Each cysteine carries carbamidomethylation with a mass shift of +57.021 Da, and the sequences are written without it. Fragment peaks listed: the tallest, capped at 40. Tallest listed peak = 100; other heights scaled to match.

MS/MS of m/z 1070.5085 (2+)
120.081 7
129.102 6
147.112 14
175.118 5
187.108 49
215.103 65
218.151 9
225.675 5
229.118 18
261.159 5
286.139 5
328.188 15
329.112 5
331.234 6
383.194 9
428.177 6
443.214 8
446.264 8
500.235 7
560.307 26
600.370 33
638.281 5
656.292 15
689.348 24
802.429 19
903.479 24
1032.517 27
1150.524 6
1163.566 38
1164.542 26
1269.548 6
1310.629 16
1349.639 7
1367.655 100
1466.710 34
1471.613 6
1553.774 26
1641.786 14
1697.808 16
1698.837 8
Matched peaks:
147.112,y1
218.151,y2
331.234,y3
446.264,y4
560.307,y5
689.348,y6
802.429,y7
903.479,y8
1032.517,y9
1163.566,y10
1310.629,y11
1367.655,y12
1466.710,y13
1553.774,y14
1697.808,y16
215.103,b2
328.188,b3
443.214,b4
500.235,b5
129.102,y1-H2O
1349.639,y12-H2O
656.292,b7-H2O
187.108,a2
229.118,int. LD
286.139,int. LDG
120.081,imm F
Top hit: DVLDGSSVGFMETLENDLAK (0.99)
Modifications: none
Molecular formula: C91H146N22O35S
Precursor mass error: -0.8 ppm
Bonds covered: 18 of 19
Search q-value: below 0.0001
Organism: Solanum lycopersicum
Observed mass: 2139.002 Da
Order not shown by the fragments: D1-V2

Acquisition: Source organism: Solanum lycopersicum. Digestion of the proteins employed trypsin. Mass spectrometer: Q Exactive.